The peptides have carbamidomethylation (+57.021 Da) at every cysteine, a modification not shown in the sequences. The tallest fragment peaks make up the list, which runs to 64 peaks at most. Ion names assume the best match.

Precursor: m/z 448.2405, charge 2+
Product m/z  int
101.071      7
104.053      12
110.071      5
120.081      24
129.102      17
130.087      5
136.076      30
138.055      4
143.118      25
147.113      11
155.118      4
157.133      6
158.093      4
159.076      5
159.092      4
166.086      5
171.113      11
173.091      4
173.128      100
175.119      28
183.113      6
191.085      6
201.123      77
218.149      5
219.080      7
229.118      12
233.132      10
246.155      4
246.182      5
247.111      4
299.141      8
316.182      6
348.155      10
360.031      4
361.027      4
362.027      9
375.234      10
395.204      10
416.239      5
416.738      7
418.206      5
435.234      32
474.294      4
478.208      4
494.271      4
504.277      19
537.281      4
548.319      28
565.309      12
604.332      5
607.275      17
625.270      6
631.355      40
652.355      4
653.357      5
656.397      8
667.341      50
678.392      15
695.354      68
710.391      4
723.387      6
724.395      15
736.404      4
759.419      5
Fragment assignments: y1+ +R at 175.119, y3+ +PY at 435.234, y4+ +L at 548.319, y5+ +M[Oxidation] at 695.354, b2+ +TV at 201.123, b3+ +M[Oxidation] at 348.155, y1-NH3+ at 158.093, y3-NH3+ at 418.206, y5-CH4SO+ at 631.355, b2-H2O+ at 183.113, a2+ at 173.128, precursor-CH4SO++ at 416.239, internal VM[Oxidation] at 247.111, imm M at 104.053, imm Y at 136.076
Top hit: TVM[Oxidation]LPYR (prob. 0.95)
Modified residues: oxidation on M3 | Error: +3.5 ppm | Intensity explained: 51% | Observed mass: 894.466 Da | Residues whose order the peaks leave open: T1-V2, P5-Y6

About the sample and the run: Proteolysis: trypsin. These are HCD spectra acquired on Orbitrap Exploris 480.